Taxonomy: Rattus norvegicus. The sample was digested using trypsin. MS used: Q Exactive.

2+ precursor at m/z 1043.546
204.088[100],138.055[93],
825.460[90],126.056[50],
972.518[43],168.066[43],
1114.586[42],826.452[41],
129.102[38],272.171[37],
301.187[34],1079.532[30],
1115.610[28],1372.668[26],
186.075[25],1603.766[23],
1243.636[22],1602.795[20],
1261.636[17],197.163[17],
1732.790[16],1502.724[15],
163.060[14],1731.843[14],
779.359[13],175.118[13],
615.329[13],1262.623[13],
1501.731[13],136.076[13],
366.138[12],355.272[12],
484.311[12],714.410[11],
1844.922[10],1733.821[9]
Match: KLLETEEEAAFPLGNATPR
How sure: very high, 99%
Other possibilities: nothing close
Chemical formula: C92H148N24O31
Backbone bonds with an ion: 12 of 18
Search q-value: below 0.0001
Ions assigned: y1+ = 175.118, y2+ = 272.171, b3+ = 355.272, b4+ = 484.311, y6+ = 615.329, b6+ = 714.410, y8+ = 825.460, y9+ = 972.518, y11+ = 1114.586, y12+ = 1243.636, b11+ = 1261.636, y13+ = 1372.668, y14+ = 1501.731, y14+ isotope = 1502.724, y15+ = 1602.795, y16+ = 1731.843, y17+ = 1844.922